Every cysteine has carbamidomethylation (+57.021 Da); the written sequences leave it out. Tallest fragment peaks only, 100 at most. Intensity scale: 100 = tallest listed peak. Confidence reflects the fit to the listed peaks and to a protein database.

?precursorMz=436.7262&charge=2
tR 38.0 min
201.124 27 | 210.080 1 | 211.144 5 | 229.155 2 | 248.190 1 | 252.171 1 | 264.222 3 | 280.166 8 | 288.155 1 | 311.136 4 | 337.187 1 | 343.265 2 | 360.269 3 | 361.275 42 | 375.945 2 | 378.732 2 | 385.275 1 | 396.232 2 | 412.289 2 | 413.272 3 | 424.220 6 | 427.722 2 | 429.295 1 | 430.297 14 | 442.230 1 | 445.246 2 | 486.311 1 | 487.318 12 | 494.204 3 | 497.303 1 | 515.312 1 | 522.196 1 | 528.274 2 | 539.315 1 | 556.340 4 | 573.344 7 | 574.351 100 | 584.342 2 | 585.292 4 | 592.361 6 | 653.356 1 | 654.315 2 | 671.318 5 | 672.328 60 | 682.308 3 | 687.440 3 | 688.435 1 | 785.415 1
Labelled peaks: 264.222 [y2+]; 361.275 [y3+]; 528.274 [y4+]; 585.292 [y5+]; 672.328 [y6+]; 785.415 [y7+]; 201.124 [b2+]; 288.155 [b3+]; 343.265 [y3-H2O+]; 430.297 [y4-H3PO4+]; 487.318 [y5-H3PO4+]; 574.351 [y6-H3PO4+]; 654.315 [y6-H2O+]; 687.440 [y7-H3PO4+]; 427.722 [precursor-H2O++]; 211.144 [internal PL]
Sequence: SLSGS[Phospho]PLK[Label:2H(4)] - secure, 99%
Mods: phosphorylation on S5 and a SILAC label on K8
Calculated monoisotopic mass: 871.4354 Da
Mass error: +2.8 ppm
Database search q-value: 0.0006
Protein: Tyrosine-protein kinase BAZ1B (BAZ1B, Q9UIG0)
Species: Homo sapiens
Measured neutral mass: 871.438 Da
Stretches of unproven order: L7-K8

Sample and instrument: Sample origin: Homo sapiens. The sample: strain: Jurkat (CD22BBz CAR clone) co-incubated with NALM6; material: cells; time: 15 min co-incubation; extract: phosphopeptides (TiO2 and Fe-NTA enrichment); fraction: high pH fraction 11. Proteins were proteolysed with trypsin. The mass spectrometer used was Q Exactive HF-X, with HCD as the fragmentation method.